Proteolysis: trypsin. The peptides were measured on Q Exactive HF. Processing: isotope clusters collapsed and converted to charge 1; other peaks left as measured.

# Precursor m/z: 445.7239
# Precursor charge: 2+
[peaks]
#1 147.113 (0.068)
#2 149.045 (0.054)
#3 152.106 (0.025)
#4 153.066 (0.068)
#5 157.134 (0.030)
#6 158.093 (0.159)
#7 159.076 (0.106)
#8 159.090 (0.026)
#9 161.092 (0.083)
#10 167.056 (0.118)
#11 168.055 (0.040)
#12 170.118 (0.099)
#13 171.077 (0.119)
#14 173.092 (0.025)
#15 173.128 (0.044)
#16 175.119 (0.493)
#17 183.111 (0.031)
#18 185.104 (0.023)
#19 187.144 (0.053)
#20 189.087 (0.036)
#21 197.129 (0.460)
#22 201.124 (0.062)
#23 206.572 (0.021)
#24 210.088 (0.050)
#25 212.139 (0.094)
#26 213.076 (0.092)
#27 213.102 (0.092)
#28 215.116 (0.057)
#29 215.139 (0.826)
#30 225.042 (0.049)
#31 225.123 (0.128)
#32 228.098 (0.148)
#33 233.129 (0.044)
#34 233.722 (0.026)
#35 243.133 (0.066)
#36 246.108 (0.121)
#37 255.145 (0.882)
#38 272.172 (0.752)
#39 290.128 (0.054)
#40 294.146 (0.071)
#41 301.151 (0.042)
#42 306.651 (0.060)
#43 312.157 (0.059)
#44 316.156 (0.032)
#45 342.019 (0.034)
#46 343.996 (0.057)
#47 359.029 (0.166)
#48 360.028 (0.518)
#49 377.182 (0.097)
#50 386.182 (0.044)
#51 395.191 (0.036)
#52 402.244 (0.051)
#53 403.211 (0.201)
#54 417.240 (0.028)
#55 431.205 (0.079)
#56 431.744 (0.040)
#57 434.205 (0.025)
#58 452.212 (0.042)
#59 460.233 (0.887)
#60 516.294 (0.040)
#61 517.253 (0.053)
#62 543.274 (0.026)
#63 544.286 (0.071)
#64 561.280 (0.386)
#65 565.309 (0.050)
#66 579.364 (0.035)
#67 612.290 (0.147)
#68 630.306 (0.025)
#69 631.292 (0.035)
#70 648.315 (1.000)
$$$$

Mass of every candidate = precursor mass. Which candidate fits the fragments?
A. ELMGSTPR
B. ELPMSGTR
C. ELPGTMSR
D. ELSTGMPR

D, namely ELSTGMPR.

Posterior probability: 0.99
Peak identities: {"y1-17": 158.093, "TG internal": 159.076, "ST-28 internal": 161.092, "ST-18 internal": 171.077, "LS-28 internal": 173.128, "y1": 175.119, "LS-18 internal": 183.111, "ST internal": 189.087, "LS internal": 201.124, "a2": 215.139, "b2-18": 225.123, "STG-18 internal": 228.098, "b2": 243.133, "STG internal": 246.108, "y2-17": 255.145, "y2": 272.172, "b3-18": 312.157, "y3-17": 386.182, "y3": 403.211, "y4": 460.233, "y5-18": 543.274, "y5": 561.280, "y6-18": 630.306, "y6-17": 631.292, "y6": 648.315}